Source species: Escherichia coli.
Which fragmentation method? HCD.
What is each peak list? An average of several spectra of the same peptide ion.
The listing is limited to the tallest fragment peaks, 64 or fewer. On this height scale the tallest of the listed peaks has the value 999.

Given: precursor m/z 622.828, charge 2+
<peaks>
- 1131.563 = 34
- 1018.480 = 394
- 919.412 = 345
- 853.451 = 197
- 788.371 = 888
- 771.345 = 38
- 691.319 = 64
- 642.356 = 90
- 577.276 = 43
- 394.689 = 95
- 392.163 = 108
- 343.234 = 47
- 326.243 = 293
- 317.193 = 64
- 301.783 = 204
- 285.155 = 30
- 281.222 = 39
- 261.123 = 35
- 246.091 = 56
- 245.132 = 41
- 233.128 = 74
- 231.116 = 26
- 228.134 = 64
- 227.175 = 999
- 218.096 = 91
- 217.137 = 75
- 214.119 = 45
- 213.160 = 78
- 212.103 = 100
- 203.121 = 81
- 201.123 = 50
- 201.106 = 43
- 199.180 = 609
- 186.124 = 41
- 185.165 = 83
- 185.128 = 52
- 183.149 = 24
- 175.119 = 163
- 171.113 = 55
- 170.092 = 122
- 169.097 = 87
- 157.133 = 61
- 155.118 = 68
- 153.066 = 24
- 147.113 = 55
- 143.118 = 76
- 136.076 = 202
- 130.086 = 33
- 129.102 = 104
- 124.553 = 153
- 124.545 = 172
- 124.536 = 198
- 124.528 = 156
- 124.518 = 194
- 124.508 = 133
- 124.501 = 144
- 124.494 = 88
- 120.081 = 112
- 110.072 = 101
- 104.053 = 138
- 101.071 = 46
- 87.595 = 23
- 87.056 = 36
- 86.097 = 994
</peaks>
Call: ILVMPNMEAAR
Probability correct: 0.99
Modifications: none
Molecular formula: C53H93N15O15S2
Intensity explained: 61%
Bond coverage: 8 of 10
Protein match: NADP-dependent malic enzyme (maeB, P76558)
Fragment annotation: 86.097 [imm(L/I)]; 87.056 [imm(N)]; 104.053 [imm(M)]; 175.119 [y1]; 185.165 [int(LV-28)]; 199.180 [a2]; 203.121 [int(VM-28)]; 212.103 [int(PN)]; 213.160 [int(LV)]; 218.096 [int(NM-28)]; 227.175 [b2]; 231.116 [int(VM)]; 246.091 [int(NM)]; 317.193 [y3]; 326.243 [b3]; 394.689 [y7^2+]; 577.276 [y5]; 691.319 [y6]; 771.345 [y7-17]; 788.371 [y7]; 919.412 [y8]; 1018.480 [y9]; 1131.563 [y10]